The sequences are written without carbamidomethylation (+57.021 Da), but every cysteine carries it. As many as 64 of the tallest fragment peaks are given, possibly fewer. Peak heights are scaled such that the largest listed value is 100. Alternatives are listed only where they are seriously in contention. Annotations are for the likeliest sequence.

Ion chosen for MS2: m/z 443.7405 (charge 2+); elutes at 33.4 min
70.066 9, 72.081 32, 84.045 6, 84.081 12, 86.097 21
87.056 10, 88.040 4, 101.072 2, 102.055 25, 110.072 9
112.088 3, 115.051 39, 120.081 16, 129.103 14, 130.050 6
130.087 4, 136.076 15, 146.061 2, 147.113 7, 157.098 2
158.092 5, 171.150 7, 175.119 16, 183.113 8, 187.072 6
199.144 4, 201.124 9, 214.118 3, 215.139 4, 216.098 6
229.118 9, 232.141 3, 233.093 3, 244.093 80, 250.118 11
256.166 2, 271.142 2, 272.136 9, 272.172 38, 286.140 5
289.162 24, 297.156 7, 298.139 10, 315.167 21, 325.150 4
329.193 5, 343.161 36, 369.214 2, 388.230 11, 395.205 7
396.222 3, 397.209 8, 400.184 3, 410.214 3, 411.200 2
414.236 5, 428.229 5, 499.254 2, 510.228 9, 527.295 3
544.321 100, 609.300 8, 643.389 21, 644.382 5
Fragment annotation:
y6 544.321
b3 244.093
b2 115.051
b4 343.161
immonium V 72.081
immonium E 102.055
y3 289.162
y7 643.389
a4 315.167
y1 175.119
int. VG-28 129.103
y4 388.230
a2 87.056
int. EV 229.118
int. EV-28 201.124
y3-17 272.136
int. VV-28 171.150
immonium E-18 84.045
int. GE 187.072
a3 216.098
y1-17 158.092
y5-17 428.229
int. GEV 286.140
int. VV 199.144
b4-18 325.150
immonium R-17 112.088
int. GVG 214.118
y2 232.141
y6-17 527.295
int. GVGG 271.142
int. VG 157.098
int. VVG 256.166
b6 499.254
ID: GGEVVGVGGR (confident, 99%)
PTMs: none; Calculated monoisotopic mass: 885.4668 Da; Precursor mass error: -0.4 ppm; Share of listed intensity explained: 68%; Bond coverage: 7 of 9; Source protein: GldK (gldK, D8DU43); Residues: 32-41

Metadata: The sample originates from Segatella baroniae B14. Sample details: strain: B14; material: cells; medium: M2-B. The digest was prepared with trypsin. Spectra from Q Exactive HF, fragmentation method HCD.